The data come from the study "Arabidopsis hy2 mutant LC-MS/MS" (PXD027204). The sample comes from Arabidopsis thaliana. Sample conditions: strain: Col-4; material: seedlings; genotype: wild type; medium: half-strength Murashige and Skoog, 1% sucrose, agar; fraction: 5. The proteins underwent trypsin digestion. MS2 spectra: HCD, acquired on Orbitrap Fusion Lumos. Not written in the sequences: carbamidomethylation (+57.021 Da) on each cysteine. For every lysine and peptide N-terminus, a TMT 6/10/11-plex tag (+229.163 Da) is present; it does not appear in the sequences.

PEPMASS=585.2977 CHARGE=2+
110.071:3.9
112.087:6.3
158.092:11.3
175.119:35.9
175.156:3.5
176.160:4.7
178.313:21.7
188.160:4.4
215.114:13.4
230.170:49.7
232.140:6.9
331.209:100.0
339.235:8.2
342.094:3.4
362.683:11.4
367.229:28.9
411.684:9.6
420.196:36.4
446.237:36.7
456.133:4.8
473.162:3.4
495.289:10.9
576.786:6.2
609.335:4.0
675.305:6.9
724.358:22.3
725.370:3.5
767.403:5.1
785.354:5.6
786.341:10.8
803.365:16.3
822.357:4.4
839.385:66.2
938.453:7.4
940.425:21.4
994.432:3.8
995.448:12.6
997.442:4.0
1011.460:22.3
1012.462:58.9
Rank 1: HQNDDVGR - 99%
Mods: only the fixed ones
Molecular formula: C44[13C]4H77N16[15N]O17
Explained intensity: 75%
Bonds covered: 7 of 7
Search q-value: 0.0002
Organism: Arabidopsis thaliana
Measured neutral mass: 1168.581 Da
Order taken from the database: none
Fragment ions: immonium H at 110.07, immonium R-NH3 at 112.09, y1-NH3 at 158.09, y1 at 175.12, y2-NH3 at 215.11, tag ion at 230.17, y2 at 232.14, y3 at 331.21, a1 at 339.24, b4++ at 362.68, b1 at 367.23, b5-NH3++ at 411.68, b5++ at 420.20, y4 at 446.24, internal QNDD at 473.16, b2 at 495.29, precursor-NH3++ at 576.79, b3 at 609.34, y6 at 675.31, b4 at 724.36, y7-H2O at 785.35, y7-NH3 at 786.34, y7 at 803.37, b5-NH3 at 822.36, b5 at 839.39, b6 at 938.45